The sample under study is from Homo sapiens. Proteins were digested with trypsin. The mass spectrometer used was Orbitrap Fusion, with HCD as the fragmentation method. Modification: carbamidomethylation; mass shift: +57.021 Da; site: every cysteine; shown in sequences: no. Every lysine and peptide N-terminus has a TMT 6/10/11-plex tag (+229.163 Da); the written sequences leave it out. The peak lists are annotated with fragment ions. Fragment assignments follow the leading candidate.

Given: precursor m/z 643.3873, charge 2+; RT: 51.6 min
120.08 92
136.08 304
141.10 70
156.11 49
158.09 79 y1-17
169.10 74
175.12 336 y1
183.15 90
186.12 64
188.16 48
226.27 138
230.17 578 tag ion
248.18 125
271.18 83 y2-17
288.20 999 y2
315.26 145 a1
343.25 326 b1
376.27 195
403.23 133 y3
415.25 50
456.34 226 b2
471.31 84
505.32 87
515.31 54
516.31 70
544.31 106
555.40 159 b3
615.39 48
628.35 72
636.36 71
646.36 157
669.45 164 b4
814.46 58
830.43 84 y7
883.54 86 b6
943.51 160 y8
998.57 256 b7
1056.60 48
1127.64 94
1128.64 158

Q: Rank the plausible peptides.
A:
1. LIVNVN[Deamidated]DLR | 99%